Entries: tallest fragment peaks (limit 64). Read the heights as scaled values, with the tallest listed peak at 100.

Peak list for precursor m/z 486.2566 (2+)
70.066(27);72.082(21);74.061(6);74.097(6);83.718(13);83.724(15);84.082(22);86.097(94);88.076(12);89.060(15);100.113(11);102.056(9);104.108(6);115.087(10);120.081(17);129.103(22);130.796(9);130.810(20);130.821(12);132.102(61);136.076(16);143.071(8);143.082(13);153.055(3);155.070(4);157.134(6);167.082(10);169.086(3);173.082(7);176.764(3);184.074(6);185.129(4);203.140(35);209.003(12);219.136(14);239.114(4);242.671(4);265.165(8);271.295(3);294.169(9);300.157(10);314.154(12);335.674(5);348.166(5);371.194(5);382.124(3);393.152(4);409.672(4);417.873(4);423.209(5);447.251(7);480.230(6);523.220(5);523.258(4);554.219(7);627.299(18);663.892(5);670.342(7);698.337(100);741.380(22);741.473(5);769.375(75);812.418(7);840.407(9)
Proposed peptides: {"RHEGFAAAL": "99%"}
Formula: C43H66N14O12
Calculated monoisotopic mass: 970.4985 Da
Error: +0.2 ppm
Taxon: Homo sapiens
Order not fixed by the main ion series: R1-H2
Ion assignments:
- 86.097: imm(L/I)
- 102.056: imm(E)
- 115.087: AA-CO internal
- 120.081: imm(F)
- 132.102: y1
- 143.082: AA internal
- 185.129: y2-H2O
- 203.140: y2
- 294.169: b2
- 314.154: b5++
- 423.209: b3
- 480.230: b4
- 627.299: b5
- 670.342: a6
- 698.337: b6
- 741.380: a7
- 769.375: b7
- 812.418: a8
- 840.407: b8

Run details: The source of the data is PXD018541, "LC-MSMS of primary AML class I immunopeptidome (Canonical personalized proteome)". Origin (species): Homo sapiens. Sample conditions: material: leukemic blasts; clinical group: acute myeloid leukemia; extract: MHC class I peptides. Proteolytic digestion was not part of the sample preparation. These spectra were measured on Q Exactive HF.